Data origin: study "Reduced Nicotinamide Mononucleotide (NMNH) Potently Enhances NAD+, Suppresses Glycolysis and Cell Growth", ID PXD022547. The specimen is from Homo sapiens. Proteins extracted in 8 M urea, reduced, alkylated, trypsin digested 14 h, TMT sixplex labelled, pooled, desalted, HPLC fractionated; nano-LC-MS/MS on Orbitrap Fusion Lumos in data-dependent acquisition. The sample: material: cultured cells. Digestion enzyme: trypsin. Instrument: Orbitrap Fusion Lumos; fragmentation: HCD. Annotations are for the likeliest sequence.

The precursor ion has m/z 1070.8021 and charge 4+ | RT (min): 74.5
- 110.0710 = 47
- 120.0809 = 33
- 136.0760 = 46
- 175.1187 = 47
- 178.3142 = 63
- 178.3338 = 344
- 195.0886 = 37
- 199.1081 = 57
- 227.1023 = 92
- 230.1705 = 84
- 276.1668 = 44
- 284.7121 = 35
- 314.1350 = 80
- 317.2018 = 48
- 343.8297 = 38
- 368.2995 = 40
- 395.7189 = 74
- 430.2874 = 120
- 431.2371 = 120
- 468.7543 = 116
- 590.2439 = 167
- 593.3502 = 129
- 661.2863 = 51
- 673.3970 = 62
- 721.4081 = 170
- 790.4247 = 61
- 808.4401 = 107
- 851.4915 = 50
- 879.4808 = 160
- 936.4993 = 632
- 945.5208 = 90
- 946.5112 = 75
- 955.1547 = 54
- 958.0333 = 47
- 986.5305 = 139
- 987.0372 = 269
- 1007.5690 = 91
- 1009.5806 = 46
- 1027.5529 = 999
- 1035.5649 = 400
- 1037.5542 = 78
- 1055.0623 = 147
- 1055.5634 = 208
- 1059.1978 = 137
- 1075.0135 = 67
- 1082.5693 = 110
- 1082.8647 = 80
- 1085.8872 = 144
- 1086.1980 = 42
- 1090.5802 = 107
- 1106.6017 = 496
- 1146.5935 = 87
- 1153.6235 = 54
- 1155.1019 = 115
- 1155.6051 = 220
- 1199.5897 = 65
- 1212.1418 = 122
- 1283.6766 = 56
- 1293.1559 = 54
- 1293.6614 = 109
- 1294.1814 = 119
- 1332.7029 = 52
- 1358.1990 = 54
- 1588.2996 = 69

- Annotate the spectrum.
  175.12 (y1 +R); 276.17 (y2 +T); 673.40 (y6); 1027.55 (y9 +PQE); 1199.59 (y11 +GD); 958.03 (y16++); 986.53 (y17++ +G); 1055.06 (y18++ +H); 1090.58 (y19++ +A); 1155.10 (y20++ +E); 317.20 (b1 +[TMT6plex]-S); 430.29 (b2 +L); 593.35 (b3 +Y); 721.41 (b4 +Q); 808.44 (b5 +S); 879.48 (b6 +A); 936.50 (b7 +G); 1035.56 (b8 +V); 1106.60 (b9 +A); 1332.70 (b11 +PE); 1146.59 (y20-NH3++); 790.42 (b5-H2O); 1007.57 (a8); 195.09 (internal-HG); 199.11 (internal-PE-CO); 227.10 (internal-PE); 314.14 (internal-PES); 590.24 (internal-PESFE); 110.07 (immonium H); 120.08 (immonium F); 136.08 (immonium Y); 230.17 (cleaved tag); 987.04 (y17++ isotope); 1055.56 (y18++ isotope); 1155.61 (y20++ isotope)

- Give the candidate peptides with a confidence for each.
  [TMT6plex]-SLYQSAGVAPESFEYIEAHGTGTK[TMT6plex]VGDPQELNGITR
Est. probability: 99%

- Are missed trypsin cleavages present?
  1; cleavage was missed after K24.

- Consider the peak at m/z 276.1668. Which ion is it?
  That's y2 at m/z 276.1668, in other words the last 2 residues (TR), charge 1+.